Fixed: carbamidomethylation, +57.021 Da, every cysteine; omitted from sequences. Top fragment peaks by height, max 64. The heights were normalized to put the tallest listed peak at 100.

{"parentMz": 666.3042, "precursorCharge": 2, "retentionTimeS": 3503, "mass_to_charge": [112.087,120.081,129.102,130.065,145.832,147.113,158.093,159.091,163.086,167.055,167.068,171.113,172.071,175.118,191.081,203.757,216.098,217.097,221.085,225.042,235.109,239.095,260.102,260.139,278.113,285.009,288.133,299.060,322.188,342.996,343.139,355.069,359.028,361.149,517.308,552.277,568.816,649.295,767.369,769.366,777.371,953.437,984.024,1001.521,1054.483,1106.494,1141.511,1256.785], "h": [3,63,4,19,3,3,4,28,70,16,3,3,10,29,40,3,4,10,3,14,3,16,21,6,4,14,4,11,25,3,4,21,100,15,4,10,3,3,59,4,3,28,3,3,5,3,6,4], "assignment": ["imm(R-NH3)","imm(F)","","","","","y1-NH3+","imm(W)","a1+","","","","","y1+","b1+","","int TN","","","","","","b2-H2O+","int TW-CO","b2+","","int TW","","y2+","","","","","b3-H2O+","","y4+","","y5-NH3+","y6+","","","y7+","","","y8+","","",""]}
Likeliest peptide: (carb)-FSTWTNTEFR
Probability correct: 99%
PTMs: carbamylation on the N-terminus; Backbone bonds with an ion: 7 of 9; Protein match: Epoxide hydrolase 1 (EPHX1, P07099); Organism: Homo sapiens

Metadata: The biological source of the sample is Homo sapiens. Conditions of this sample: material: lung tissue; clinical group: lung squamous cell carcinoma tumor; method: label-free LC-MS/MS, Q Exactive, basic reversed-phase fractionation; fraction: bRPLC fraction 11. Protease for the digest: trypsin. Ion dissociation was performed by HCD.